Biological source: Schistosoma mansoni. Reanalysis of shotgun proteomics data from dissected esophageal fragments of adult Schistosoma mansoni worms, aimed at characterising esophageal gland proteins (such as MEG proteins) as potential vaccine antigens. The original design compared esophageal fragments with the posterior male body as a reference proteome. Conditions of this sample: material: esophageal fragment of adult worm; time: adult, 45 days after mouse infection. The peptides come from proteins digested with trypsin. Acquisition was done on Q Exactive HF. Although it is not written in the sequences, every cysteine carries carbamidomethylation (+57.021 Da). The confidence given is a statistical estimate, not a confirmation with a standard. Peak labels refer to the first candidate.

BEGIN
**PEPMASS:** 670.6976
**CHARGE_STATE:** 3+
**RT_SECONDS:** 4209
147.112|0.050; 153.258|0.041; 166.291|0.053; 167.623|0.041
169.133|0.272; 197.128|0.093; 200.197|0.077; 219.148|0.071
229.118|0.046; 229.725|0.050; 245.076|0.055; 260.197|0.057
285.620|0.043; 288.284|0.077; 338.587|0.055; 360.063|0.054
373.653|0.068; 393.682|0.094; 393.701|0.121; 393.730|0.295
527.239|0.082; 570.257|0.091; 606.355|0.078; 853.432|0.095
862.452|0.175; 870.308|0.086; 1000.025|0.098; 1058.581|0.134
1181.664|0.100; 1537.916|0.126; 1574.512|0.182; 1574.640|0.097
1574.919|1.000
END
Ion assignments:
147.112 y1
260.197 y2
862.452 y8
1058.581 y10
570.257 b4
853.432 b7
Best candidate: KYYDLLGVPVTATEAEIK
Conf.: 90%
Modifications: none | Elemental formula: C93H148N20O29 | Theoretical neutral mass: 2009.0721 Da | Error: -0.6 ppm | Explained intensity: 15% | From protein: Putative hsp40, subfamily A, members 1,2,4 (G4V805) | Protein positions: 6-23 | Precursor neutral mass: 2009.071 Da | Residues whose order the peaks leave open: K1-D4, L5-G7, P9-V10, T11-E16